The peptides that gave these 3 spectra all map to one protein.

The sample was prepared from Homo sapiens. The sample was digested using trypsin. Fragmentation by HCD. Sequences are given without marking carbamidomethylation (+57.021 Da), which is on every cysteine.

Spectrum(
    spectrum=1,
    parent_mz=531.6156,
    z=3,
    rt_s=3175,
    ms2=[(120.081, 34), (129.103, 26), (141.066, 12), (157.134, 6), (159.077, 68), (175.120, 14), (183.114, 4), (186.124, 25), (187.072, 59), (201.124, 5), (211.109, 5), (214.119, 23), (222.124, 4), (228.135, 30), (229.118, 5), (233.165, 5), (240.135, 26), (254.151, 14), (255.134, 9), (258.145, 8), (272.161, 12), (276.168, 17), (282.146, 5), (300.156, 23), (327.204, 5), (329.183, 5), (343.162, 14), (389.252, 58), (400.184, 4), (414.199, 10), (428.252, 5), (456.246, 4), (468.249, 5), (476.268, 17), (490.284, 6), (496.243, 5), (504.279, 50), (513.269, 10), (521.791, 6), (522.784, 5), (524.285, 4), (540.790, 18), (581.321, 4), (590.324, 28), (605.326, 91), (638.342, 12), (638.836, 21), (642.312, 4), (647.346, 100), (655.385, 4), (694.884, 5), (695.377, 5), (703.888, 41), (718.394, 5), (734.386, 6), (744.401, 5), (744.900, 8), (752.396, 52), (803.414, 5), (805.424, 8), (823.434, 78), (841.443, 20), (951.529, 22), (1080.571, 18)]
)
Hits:
* DAINVEKAFTDLTR - high, 99%
Explained peaks:
120.081: Imm-F
159.077: a2
175.120: y1
186.124: y3-H2O(2+)
187.072: b2
201.124: internal VE-CO
211.109: internal VE-H2O
214.119: internal NV
228.135: internal IN
229.118: internal VE
240.135: internal EK-H2O
258.145: internal EK
272.161: a3
276.168: y2
282.146: b3-H2O
300.156: b3
327.204: internal INV
329.183: internal EKA
343.162: internal NVE
389.252: y3
414.199: b4
428.252: internal VEKA
456.246: internal INVE
476.268: y8(2+)
496.243: b5-NH3
504.279: y4
513.269: b5
540.790: y9(2+)
581.321: y10-H2O(2+)
590.324: y10(2+)
605.326: y5
638.342: y11-H2O(2+)
638.836: y11-NH3(2+)
642.312: b6
647.346: y11(2+)
694.884: y12-H2O(2+)
695.377: y12-NH3(2+)
703.888: y12(2+)
734.386: y6-H2O
752.396: y6
805.424: y7-H2O
823.434: y7
841.443: b8
951.529: y8
1080.571: y9

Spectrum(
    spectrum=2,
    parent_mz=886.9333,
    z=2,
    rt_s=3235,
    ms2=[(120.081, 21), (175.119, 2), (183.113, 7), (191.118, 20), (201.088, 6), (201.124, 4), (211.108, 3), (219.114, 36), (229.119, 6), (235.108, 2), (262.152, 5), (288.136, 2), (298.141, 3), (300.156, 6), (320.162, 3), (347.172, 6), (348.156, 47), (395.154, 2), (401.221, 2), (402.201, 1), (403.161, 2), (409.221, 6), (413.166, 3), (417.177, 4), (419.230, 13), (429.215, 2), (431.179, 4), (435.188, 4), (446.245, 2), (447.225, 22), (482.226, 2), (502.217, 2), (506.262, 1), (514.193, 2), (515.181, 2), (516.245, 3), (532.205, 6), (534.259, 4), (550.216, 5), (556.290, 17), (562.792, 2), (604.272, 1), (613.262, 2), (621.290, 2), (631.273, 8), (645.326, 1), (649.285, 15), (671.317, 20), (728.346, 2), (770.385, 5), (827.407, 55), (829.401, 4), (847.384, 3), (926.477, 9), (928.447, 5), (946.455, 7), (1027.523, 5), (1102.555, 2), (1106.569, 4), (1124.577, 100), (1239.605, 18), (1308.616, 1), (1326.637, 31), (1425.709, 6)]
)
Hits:
* FAQ(deam)VSDPTVGVDFFSR - high, 99%
Explained peaks:
120.081: Imm-F
175.119: y1
183.113: internal TV-H2O
191.118: a2
201.088: internal AQ(deam)
201.124: internal TV
219.114: b2
229.119: internal Q(deam)V
235.108: internal FS
262.152: y2
300.156: internal AQ(deam)V
320.162: a3
348.156: b3
409.221: y3
419.230: a4
429.215: b4-H2O
431.179: internal Q(deam)VSD
447.225: b4
506.262: a5
516.245: b5-H2O
534.259: b5
556.290: y4
562.792: y10(2+)
621.290: a6
631.273: b6-H2O
649.285: b6
671.317: y5
770.385: y6
827.407: y7
847.384: b8
926.477: y8
928.447: b9-H2O
946.455: b9
1027.523: y9
1102.555: b11
1106.569: y10-H2O
1124.577: y10
1239.605: y11
1308.616: y12-H2O
1326.637: y12
1425.709: y13

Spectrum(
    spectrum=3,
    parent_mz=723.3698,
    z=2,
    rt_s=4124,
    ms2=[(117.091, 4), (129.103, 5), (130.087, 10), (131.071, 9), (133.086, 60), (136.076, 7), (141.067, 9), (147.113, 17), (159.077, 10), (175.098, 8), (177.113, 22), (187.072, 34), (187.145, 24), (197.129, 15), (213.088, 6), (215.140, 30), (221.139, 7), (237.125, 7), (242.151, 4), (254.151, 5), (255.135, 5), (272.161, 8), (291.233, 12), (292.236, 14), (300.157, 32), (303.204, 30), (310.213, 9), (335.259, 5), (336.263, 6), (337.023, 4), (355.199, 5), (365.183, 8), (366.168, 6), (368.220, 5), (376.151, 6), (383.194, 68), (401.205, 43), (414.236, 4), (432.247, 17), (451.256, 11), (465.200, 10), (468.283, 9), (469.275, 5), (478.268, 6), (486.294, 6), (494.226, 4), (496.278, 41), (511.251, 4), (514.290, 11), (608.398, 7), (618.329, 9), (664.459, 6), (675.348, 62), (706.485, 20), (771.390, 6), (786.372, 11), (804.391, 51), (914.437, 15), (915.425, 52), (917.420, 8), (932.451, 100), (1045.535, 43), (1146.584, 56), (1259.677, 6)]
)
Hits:
* GEITIQEGWEGVK - high, 99%
Explained peaks:
129.103: y1-H2O
130.087: y1-NH3
147.113: y1
159.077: a2
187.072: b2
187.145: internal IT-CO
197.129: internal IT-H2O
215.140: internal IT
242.151: internal IQ
272.161: a3
300.157: b3
303.204: y3
383.194: b4-H2O
401.205: b4
414.236: y4-H2O
432.247: y4
486.294: a5
496.278: b5-H2O
514.290: b5
618.329: y5
675.348: y6
771.390: b7
804.391: y7
914.437: y8-H2O
915.425: y8-NH3
932.451: y8
1045.535: y9
1146.584: y10
1259.677: y11

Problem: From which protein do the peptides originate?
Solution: Ras-related protein Rab-39B (RAB39B, Q96DA2).

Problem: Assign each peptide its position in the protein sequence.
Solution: FAQVSDPTVGVDFFSR (33-48), DAINVEKAFTDLTR (156-169), GEITIQEGWEGVK (178-190).

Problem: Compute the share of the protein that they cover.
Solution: 20% (43 of 213 residues).